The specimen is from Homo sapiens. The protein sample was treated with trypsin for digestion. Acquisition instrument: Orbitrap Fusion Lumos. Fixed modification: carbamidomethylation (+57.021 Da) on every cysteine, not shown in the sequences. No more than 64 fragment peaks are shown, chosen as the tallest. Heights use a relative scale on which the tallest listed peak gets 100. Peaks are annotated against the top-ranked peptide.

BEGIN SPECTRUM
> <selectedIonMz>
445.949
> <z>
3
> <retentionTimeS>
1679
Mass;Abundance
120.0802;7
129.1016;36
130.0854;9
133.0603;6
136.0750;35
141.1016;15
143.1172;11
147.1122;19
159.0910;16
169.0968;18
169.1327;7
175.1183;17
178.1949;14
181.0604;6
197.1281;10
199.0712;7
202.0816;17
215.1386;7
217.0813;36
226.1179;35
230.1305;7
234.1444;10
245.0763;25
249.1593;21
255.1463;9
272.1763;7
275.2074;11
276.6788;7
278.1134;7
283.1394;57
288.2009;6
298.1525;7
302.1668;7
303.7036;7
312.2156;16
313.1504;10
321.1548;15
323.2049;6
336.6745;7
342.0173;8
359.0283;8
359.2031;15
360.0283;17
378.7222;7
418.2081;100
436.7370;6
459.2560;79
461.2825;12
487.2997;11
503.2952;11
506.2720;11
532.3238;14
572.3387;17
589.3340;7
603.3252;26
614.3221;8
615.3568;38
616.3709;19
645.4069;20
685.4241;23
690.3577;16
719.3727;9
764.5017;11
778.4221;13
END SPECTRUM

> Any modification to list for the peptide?
No reportable modification.

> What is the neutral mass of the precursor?
That works out to 1334.825 Da: (m/z − 1.00728) × 3.

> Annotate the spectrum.
y1 +K at 147.1122; y2 +S at 234.1444; y4 +PQ at 459.2560; y4²⁺ at 230.1305; y5 +L at 572.3387; y6 +L at 685.4241; b2²⁺ +KK at 129.1016; b5²⁺ +PTP at 276.6788; b7 +VL at 764.5017; y1-NH3 at 130.0854; PQS internal at 313.1504

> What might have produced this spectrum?
KKPTPVLLPQSK - firm, 99%

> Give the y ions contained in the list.
y1, y2, y4, y5 and y6.

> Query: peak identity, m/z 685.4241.
The ion observed at m/z 685.4241 is y6. It represents the last 6 residues (LLPQSK), charge 1+.